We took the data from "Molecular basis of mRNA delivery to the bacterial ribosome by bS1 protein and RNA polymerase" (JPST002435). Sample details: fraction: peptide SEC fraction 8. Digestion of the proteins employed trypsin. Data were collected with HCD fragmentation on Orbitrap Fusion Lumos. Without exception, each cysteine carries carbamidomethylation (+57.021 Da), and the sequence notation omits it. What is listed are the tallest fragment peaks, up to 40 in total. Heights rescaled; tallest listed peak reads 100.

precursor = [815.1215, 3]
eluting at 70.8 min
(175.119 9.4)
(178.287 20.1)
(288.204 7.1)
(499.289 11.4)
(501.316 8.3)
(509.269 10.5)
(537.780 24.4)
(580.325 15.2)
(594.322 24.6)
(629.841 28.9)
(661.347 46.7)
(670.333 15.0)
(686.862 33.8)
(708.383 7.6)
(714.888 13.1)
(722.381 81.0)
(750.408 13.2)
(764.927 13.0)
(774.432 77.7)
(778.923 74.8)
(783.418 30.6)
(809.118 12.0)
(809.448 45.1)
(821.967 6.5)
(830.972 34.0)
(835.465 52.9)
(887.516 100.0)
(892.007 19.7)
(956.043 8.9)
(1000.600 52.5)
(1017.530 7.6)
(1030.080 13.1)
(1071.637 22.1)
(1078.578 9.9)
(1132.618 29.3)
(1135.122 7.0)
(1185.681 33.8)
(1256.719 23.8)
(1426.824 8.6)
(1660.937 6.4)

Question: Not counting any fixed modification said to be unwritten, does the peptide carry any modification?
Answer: No modifications to list.

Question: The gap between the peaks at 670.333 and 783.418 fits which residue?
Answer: Gap of 113.085 observed, consistent with residue mass 113.084 for leucine or isoleucine (L/I).

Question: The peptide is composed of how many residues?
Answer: It contains 22 residues.

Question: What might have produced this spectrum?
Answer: LGSQFHIPHGLANALLICNVIR
ID confidence: secure

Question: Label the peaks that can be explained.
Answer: 175.119 -> y1, 288.204 -> y2, 501.316 -> y4, 509.269 -> b9^2+, 537.780 -> b10^2+, 594.322 -> b11^2+, 629.841 -> b12^2+, 661.347 -> y5, 670.333 -> b6, 686.862 -> b13^2+, 722.381 -> b14^2+, 774.432 -> y6, 778.923 -> b15^2+, 783.418 -> b7, 809.118 -> precursor-H2O^3+, 809.448 -> precursor-NH3^3+, 830.972 -> y15^2+, 835.465 -> b16^2+, 887.516 -> y7, 892.007 -> b17^2+, 956.043 -> y17^2+, 1000.600 -> y8, 1017.530 -> b9, 1071.637 -> y9, 1078.578 -> b20^2+, 1135.122 -> b21^2+, 1185.681 -> y10, 1256.719 -> y11, 1426.824 -> y13, 1660.937 -> y15

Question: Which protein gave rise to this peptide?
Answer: Bifunctional aldehyde-alcohol dehydrogenase AdhE (adhE, P0A9Q8), residues 729 to 750.

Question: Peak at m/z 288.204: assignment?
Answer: m/z: 288.204 | Ion: y2 | Description: the last 2 residues (IR), charge 1+